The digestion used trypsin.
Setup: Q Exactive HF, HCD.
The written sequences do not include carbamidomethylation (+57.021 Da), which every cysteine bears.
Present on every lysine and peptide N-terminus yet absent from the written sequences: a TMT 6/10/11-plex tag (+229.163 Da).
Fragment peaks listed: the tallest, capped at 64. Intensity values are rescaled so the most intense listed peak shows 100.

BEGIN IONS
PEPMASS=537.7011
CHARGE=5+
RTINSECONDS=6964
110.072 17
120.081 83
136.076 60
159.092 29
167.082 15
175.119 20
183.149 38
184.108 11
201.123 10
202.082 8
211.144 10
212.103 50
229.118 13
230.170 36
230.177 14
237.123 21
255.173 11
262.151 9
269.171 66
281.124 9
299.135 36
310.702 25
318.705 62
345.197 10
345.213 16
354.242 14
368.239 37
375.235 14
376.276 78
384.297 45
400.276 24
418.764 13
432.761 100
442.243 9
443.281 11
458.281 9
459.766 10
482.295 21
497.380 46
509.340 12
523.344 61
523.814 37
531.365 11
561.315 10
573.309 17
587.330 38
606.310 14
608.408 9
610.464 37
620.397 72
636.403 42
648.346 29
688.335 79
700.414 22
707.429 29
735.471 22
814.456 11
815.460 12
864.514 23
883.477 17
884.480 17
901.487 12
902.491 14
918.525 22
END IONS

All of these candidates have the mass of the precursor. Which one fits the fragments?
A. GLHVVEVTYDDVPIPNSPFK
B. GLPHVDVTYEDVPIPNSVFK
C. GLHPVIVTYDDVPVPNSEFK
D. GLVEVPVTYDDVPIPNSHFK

A, GLHVVEVTYDDVPIPNSPFK. Matching the b and y ions to the spectrum gives 16 for A, 3 for B, 4 for C and 3 for D.

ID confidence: 99%
Peak labels: imm H (110.07), imm F (120.08), imm Y (136.08), int PI-28 (183.15), int PN-28 (184.11), int VT (201.12), int NS (202.08), int PI (211.14), int PN (212.10), int VE (229.12), tag ion (230.17), b3(2+) (269.17), int PNS-18 (281.12), int PNS (299.14), y3(2+) (310.70), b4(2+) (318.71), y4-18(2+) (345.21), b5(2+) (368.24), y1 (376.28), b2 (400.28), b6(2+) (432.76), y6(2+) (459.77), b7(2+) (482.30), a3 (509.34), y2 (523.34), b8-18(2+) (523.81), a4 (608.41), y3 (620.40), b4 (636.40), y4 (707.43), b5 (735.47), b6 (864.51), y6 (918.53)
Looks chimeric with: DLDDFQSWLSR (3+), giving y1 (175.12), y2 (262.15), y3 (375.24), b2 (458.28), y4 (561.32), b3 (573.31), y5 (648.35), b4 (688.34)